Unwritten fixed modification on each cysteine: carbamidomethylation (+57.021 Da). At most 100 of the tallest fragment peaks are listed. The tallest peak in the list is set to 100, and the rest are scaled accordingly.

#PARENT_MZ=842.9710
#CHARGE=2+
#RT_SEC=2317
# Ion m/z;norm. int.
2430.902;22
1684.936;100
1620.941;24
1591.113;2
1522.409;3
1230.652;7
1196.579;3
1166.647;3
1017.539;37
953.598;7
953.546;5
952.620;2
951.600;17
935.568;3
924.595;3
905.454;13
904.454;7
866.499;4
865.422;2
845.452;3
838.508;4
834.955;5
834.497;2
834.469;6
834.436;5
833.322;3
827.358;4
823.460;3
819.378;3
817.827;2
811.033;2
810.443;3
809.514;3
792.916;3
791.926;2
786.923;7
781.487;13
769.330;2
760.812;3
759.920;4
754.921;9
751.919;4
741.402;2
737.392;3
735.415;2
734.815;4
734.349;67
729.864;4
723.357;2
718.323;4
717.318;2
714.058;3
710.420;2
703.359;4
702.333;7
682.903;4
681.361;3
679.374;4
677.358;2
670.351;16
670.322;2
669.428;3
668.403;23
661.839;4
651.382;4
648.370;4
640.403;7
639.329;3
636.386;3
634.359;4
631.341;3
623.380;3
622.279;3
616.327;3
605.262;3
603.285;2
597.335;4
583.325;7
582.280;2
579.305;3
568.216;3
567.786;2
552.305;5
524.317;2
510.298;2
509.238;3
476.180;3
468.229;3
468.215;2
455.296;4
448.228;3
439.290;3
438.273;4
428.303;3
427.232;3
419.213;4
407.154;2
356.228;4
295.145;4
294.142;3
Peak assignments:
- prec, 1684.936
- y6, 734.349
- y9, 1017.539
- b6, 668.403
- b9, 951.600
- y6-CH4SO, 670.351
- b7, 781.487
- y11, 1230.652
- y8, 904.454
- prec-NH3++, 834.469
- y9-CH4SO, 953.546
- b5-NH3, 552.305
- b4, 455.296
- b3, 356.228
- b8, 838.508
- b6-NH3, 651.382
- b4-NH3, 438.273
- int NVNV, 427.232
- y11-CH4SO, 1166.647
- y4, 509.238
- y6-NH3, 717.318
Sequences that fit:
- IKNVNVIGIPQNTM(ox)K, 99%
Chemical formula: C73H129N21O22S; Calculated mass: 1683.9342 Da; Share of listed intensity explained: 51%; Cleavages seen: 7 of 14; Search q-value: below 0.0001; Observed mass: 1683.927 Da; Order not shown by the fragments: I1-N3, N5-V6, P10-Q11, N12-K15

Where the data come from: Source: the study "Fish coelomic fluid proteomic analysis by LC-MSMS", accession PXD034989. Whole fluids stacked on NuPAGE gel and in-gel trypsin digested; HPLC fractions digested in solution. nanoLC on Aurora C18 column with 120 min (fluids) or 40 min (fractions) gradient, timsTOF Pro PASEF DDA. enzyme=trypsin. The peptides were measured on timsTOF Pro.